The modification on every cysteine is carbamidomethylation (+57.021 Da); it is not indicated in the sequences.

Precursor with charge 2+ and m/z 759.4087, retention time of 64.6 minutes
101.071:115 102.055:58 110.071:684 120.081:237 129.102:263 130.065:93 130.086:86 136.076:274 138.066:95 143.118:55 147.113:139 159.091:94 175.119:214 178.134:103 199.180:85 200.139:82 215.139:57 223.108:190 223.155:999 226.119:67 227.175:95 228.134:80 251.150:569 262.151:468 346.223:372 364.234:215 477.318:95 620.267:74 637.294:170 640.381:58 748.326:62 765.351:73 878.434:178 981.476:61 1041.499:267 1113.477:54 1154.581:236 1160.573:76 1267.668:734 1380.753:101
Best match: HILLYLQPYDSR [confident, 99%]
Precursor error: -0.6 ppm
Explained intensity: 77%
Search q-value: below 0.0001
Protein: Protein DOP1B (DOP1B, Q9Y3R5)
Location: 1227-1238
Ion assignments:
| m/z | ion |
|---|---|
| 101.071 | immonium Q |
| 110.071 | immonium H |
| 136.076 | immonium Y |
| 175.119 | y1 |
| 199.180 | internal IL-CO |
| 223.155 | a2 |
| 226.119 | internal QP |
| 227.175 | internal IL |
| 251.150 | b2 |
| 262.151 | y2 |
| 346.223 | b3-H2O |
| 364.234 | b3 |
| 477.318 | b4 |
| 620.267 | y5-NH3 |
| 637.294 | y5 |
| 640.381 | b5 |
| 748.326 | y6-NH3 |
| 765.351 | y6 |
| 878.434 | y7 |
| 1041.499 | y8 |
| 1154.581 | y9 |
| 1267.668 | y10 |
| 1380.753 | y11 |

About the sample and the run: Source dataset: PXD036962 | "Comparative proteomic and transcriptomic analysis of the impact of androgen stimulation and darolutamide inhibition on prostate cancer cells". The sample was obtained from Homo sapiens. The sample was digested using trypsin. Fragmentation was carried out by HCD, with Q Exactive Plus as the instrument.